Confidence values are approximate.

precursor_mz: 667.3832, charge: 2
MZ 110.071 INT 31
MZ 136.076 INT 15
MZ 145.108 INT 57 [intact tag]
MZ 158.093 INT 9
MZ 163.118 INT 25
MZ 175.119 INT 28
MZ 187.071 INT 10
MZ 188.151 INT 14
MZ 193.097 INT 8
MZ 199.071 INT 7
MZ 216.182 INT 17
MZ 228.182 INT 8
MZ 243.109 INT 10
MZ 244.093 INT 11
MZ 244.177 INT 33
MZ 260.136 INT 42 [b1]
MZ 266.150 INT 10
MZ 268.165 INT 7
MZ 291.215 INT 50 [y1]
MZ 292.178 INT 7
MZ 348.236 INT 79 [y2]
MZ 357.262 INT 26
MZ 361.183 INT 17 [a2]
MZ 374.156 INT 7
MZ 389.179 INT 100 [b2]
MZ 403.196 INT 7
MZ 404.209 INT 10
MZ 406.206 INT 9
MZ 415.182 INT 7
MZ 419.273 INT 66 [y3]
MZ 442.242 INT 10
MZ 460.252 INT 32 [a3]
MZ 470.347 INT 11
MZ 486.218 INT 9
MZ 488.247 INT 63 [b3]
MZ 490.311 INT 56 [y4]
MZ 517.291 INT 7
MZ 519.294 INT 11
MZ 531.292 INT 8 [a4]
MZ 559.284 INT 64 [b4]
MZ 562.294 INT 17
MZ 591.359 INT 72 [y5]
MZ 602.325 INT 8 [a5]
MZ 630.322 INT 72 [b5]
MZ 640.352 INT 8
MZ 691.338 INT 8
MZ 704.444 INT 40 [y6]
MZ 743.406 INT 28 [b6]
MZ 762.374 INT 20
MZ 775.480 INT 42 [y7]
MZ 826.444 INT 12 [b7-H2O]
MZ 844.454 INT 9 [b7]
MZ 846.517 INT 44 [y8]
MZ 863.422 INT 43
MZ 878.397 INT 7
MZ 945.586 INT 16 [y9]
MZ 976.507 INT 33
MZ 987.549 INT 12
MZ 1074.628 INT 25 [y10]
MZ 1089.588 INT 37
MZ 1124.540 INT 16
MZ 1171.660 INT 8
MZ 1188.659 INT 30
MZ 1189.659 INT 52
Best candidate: [iTRAQ4plex]-N[Deamidated]EVAALTAAGK[iTRAQ4plex] - 99%
Theoretical neutral mass: 1332.7493 Da
Matched intensity: 61%
Organism: Mus musculus
Order not fixed by the main ion series: none

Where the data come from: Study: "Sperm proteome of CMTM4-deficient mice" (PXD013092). Taxonomy: Mus musculus. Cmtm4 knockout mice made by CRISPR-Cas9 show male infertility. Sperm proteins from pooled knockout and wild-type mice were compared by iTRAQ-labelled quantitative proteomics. Sample conditions: material: sperm; itraq mix: Cmtm4 knockout and wild type. Digested with trypsin. Which instrument? Q Exactive.